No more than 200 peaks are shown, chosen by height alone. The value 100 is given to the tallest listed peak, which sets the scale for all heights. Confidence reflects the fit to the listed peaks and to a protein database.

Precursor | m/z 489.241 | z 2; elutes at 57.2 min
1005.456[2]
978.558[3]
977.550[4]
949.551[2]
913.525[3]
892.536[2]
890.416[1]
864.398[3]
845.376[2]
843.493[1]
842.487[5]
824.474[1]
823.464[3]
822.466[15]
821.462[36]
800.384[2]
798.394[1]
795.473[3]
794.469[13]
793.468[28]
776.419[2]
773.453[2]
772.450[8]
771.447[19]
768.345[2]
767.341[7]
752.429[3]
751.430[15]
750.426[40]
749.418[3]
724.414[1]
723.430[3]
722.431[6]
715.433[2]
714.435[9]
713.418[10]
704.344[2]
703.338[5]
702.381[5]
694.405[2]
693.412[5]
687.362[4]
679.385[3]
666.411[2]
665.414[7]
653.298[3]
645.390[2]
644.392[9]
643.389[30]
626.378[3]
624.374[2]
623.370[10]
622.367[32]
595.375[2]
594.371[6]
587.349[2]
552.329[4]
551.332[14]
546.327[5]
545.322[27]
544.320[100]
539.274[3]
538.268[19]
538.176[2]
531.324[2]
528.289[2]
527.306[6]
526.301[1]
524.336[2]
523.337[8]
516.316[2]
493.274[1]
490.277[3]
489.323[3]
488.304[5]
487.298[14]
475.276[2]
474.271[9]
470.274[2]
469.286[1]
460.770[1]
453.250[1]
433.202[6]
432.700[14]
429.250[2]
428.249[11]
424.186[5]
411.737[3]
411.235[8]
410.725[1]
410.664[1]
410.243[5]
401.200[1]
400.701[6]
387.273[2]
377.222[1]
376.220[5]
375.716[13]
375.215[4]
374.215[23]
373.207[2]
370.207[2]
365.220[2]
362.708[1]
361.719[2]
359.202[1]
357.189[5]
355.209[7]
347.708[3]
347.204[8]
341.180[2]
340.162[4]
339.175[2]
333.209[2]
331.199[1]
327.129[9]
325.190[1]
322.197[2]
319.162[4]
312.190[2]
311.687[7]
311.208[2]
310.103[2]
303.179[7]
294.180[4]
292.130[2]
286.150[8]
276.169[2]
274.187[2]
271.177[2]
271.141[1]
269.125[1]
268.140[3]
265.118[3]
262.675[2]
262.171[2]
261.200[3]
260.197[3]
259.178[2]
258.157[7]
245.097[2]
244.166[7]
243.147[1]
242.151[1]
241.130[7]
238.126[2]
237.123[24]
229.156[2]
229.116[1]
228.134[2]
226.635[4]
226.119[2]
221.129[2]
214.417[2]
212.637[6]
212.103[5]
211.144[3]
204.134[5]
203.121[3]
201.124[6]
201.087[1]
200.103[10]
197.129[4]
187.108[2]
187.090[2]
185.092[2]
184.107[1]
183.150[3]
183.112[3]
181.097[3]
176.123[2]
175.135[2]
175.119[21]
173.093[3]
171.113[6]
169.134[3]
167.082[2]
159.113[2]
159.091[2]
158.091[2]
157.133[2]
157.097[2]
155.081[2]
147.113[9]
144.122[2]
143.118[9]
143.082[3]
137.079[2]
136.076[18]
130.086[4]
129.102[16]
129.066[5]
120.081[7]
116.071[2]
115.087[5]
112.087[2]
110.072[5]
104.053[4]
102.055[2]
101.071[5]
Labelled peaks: y1 at 147.113 | y2 at 294.180 | y4 at 538.268 | y5 at 653.298 | y6 at 767.341 | y7 at 864.398 | y7(2+) at 432.700 | b2 at 211.144 | b3 at 325.190 | y1-18 at 129.102 | y1-17 at 130.086 | y2-18 at 276.169 | y3-17 at 424.186 | y4-64 at 474.271 | y6-64 at 703.338 | y7-64(2+) at 400.701 | a2 at 183.150 | Imm-M at 104.053 | Imm-F at 120.081 | y7-64(2+) M+1 at 401.200 | y7(2+) M+1 at 433.202 | y4-64 M+1 at 475.276 | y4 M+1 at 539.274 | y6-64 M+1 at 704.344 | y6 M+1 at 768.345
First choice: LPNDPM[+15.9949]FK (prob. 90%)
Molecular formula: C44H68N10O13S; Bond coverage: 6 of 7; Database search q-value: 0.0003; Precursor neutral mass: 976.467 Da; Stretches of unproven order: P5-M6
Further peaks fit a co-eluting peptide: TRPPVAAGAVGLAQR [z=3] - y1 at 175.119 | b2 at 258.157 | y2 at 303.179 | b3 at 355.209 | y3 at 374.215 | y4 at 487.298 | y5 at 544.320 | b5 at 551.332 | b6 at 622.367 | y6 at 643.389 | b8 at 750.426 | y8 at 771.447 | b9 at 821.462 | y9 at 842.487 | y10 at 913.525 | b11 at 977.550

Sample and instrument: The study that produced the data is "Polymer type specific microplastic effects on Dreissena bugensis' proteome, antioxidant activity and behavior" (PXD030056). Source organism: Dreissena rostriformis bugensis. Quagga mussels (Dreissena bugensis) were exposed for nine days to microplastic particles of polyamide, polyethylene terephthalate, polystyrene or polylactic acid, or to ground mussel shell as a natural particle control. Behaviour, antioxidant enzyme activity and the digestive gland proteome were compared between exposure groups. Recorded for this sample: material: digestive gland. Peptides were generated by digestion with trypsin. Instrument | Q Exactive HF-X.